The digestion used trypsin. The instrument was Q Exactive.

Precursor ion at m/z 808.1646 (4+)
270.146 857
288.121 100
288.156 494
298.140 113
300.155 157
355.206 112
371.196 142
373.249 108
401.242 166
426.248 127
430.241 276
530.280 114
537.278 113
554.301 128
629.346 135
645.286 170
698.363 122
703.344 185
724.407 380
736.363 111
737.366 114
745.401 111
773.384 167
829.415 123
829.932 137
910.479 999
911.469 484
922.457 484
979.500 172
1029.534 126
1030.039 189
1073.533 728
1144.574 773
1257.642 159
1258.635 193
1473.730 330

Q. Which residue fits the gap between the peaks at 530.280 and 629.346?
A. The gap comes to 99.066. The residue that fits is valine (V), residue mass 99.068.

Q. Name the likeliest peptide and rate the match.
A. SSLIEVSAEGAQTLGEIASELAYGEGLQAHAK - 0.99

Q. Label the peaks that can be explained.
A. 910.479 -> y9, 270.146 -> b3-18, 1144.574 -> y11, 1073.533 -> y10, 288.156 -> b3, 922.457 -> y18(2+), 724.407 -> y7, 1473.730 -> y14, 1258.635 -> y12 M+1, 1030.039 -> y20(2+) M+1, 401.242 -> b4, 1257.642 -> y12, 300.155 -> internal-LGE, 629.346 -> b6, 554.301 -> y5, 426.248 -> y4, 1029.534 -> y20(2+), 829.415 -> y16(2+), 698.363 -> b7-18, 737.366 -> y14(2+), 530.280 -> b5, 537.278 -> y10(2+), 355.206 -> y3

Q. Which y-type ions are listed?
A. y3, y4, y5, y7, y9, y10, y11, y12, y14, y16, y18 and y20.

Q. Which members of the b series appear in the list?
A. b3, b4, b5 and b6.

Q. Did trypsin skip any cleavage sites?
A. No missed sites.